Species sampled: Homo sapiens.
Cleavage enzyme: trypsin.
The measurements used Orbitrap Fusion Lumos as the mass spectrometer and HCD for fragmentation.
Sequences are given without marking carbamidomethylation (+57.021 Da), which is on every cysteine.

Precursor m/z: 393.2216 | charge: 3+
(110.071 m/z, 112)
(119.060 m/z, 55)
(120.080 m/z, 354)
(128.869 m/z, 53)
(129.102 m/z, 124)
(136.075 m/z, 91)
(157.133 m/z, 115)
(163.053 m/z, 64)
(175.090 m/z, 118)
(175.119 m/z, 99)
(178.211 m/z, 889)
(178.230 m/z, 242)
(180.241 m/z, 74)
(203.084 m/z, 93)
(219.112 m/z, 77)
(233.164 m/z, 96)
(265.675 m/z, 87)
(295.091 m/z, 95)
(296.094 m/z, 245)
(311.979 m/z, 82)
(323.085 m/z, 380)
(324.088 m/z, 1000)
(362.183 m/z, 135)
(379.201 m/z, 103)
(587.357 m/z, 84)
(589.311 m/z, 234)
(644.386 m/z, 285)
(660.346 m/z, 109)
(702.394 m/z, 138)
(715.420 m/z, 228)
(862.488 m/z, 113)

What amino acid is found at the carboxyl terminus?
Arginine [R].

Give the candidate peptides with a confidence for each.
1. MALFAGGK(+114.04)LR: high

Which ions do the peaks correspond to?
mz,ion
175.119,y1
265.675,y3^2
587.357,y4
644.386,y5
715.420,y6
862.488,y7
203.084,b2
175.090,a2
120.080,immonium F

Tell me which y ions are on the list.
y1, y3, y4, y5, y6 and y7.

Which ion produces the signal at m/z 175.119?
m/z 175.119 is identified as y1, representing the last residue (R), charge 1+.

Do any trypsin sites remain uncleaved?
No missed sites.